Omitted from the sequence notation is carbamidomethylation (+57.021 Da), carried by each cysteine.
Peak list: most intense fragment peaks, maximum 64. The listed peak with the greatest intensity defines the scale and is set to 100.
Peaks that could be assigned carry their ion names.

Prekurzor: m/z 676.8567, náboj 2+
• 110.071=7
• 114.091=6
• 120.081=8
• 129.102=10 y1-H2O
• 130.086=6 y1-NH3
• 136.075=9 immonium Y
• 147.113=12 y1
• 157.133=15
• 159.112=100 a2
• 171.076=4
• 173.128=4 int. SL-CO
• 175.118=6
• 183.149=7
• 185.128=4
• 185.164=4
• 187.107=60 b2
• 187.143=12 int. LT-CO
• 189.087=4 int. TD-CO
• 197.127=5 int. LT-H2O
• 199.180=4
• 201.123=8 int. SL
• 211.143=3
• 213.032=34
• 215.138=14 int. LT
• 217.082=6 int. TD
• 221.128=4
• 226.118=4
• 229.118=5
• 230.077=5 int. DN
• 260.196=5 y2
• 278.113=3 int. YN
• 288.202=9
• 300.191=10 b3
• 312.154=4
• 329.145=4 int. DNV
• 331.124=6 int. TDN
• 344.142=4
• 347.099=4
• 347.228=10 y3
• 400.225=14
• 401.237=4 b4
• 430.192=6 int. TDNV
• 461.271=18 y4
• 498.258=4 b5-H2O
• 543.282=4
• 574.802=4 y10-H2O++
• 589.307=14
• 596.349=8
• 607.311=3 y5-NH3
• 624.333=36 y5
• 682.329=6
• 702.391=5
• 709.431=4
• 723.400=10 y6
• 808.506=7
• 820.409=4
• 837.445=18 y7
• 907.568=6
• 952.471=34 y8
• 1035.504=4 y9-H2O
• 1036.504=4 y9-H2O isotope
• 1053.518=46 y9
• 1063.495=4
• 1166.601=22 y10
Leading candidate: SVLTDNVYNSLK
Est. probability: 99%
Modified residues: none; Monoisotopic mass: 1351.6983 Da; Error: +0.4 ppm; Intensity explained: 70%; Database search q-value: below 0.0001

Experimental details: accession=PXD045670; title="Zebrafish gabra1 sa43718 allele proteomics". The origin of the sample is Danio rerio. Proteomics of whole brain homogenates from zebrafish larvae carrying the gabra1 sa43718 nonsense allele compared with wildtype siblings. Pools of nine brains per genotype with two biological replicates were analysed to find proteins with abnormal expression after loss of gabra1 function. Sample details: material: whole brain homogenate. Protein cleavage by trypsin. These spectra were measured on Q Exactive.